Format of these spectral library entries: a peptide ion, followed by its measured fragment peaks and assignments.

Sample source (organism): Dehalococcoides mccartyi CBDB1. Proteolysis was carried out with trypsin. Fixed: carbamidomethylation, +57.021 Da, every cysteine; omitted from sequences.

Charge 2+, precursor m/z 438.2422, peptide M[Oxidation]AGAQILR
155.082 5 b2-CH4SO
174.059 2
175.119 15 y1
184.072 1
191.085 43 a2
202.054 1
210.088 7
212.103 3 b3-CH4SO
219.080 23 b2
255.109 5
257.125 1 GAQ internal
271.177 2 y2-NH3
276.102 6 b3
288.203 16 y2
321.120 2
338.146 3
347.139 2 b4
361.202 3
366.142 5
369.717 40
374.709 6
396.722 6
397.730 7
401.288 24 y3
406.243 37 parent-CH4SO++
429.736 4
451.231 2
475.198 1 b5
512.320 9 y4-NH3
524.284 2 b6-CH4SO
529.347 20 y4
591.311 3
600.384 19 y5
603.348 1
640.379 3 y6-NH3
657.406 100 y6
667.390 1
704.396 2
728.443 36 y7
738.428 50
Estimated confidence: 99%

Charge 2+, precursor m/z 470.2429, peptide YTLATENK
127.086 6
129.102 8 y1-H2O
136.076 66 Y immonium
147.911 8
155.081 6
159.113 9
187.144 59 TL-CO internal
192.102 40
215.139 19 TL internal
226.118 8
231.097 5 TE internal
233.642 7
237.123 59 a2
247.108 17 b2-H2O
261.156 21 y2
265.118 34 b2
333.687 9
344.180 8
360.191 10 b3-H2O
372.187 5 y3-H2O
377.203 9
427.199 28
440.238 6
461.238 8 parent-H2O++
461.760 5
466.278 61
491.248 26 y4
544.272 6 y5-H2O
562.283 50 y5
595.320 8
642.298 6
664.308 5
666.369 9
675.368 100 y6
724.361 28
753.402 9
756.340 9
776.415 38 y7
786.402 6
853.391 26
Estimated confidence: 99%

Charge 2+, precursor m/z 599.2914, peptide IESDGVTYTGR
129.102 3
178.053 2
185.165 4
186.124 3
210.025 6
215.139 42 a2
232.140 4 y2
236.042 3
243.134 42 b2
270.675 3
331.162 4
333.188 6 y3
442.193 2
454.710 3
488.198 4
496.251 8 y4
506.092 3
507.253 3
547.248 5
580.249 3
585.247 6
585.589 13
590.287 10 parent-H2O++
597.301 37 y5
666.300 2
691.313 4
696.370 6 y6
716.331 5
753.391 23 y7
797.797 3
868.418 15 y8
919.401 3
937.440 6 y9-H2O
955.448 100 y9
984.499 3
1048.507 3
1066.480 5 y10-H2O
1067.482 5 y10-H2O isotope
1084.491 22 y10
1156.428 3
Estimated confidence: 99%

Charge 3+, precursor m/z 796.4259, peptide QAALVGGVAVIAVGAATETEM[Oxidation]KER
172.108 9 a2
173.457 6
200.103 19 b2
219.174 22
253.130 6 b3-H2O
271.140 23 b3
339.203 16
356.231 7 a4
366.214 8 b4-H2O
367.197 23 b4-NH3
384.225 26 b4
438.272 8
455.302 8 a5
465.281 8 b5-H2O
466.266 12 b5-NH3
483.293 10 b5
568.348 11
667.415 10
761.883 8
769.423 9
779.435 10
779.459 9
790.422 37 parent-H2O+++
790.756 83 parent-NH3+++
810.917 7 y15++
846.438 15 y16++
920.994 10 y19-CH4SO++
924.482 11 y18++
952.992 78 y19++
953.494 100 y19++ isotope
970.526 14 y20-CH4SO++
1002.525 38 y20++
1039.477 10 y8
1059.068 14 y21++
1094.585 21 y22++
1110.511 11 y9
1238.568 36 y11
1337.638 12 y12
1408.666 17 y13
1522.772 7
Estimated confidence: 99%

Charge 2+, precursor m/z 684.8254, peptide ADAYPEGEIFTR
136.076 11 Y immonium
147.091 2
187.071 4 b2
207.113 3
210.025 3
221.085 3
225.043 2
227.103 2 PE internal
230.113 2 a3
239.095 2
258.109 25 b3
284.124 2 PEG internal
295.102 2
341.018 2
341.157 4
346.512 2
350.135 2 DAY internal
353.156 2
355.070 6
359.029 7
359.100 2
367.173 7
373.117 2
375.167 6
376.151 4
393.177 11 a4
421.172 4 b4
423.235 3 y3
429.089 15
465.739 2 y8-H2O++
474.743 28 y8++
536.322 2 y4
556.276 7 y9++
722.385 7 y6
851.426 5 y7
924.534 3
948.480 100 y8
997.487 2
1030.549 2
1111.545 3 y9
Estimated confidence: 99%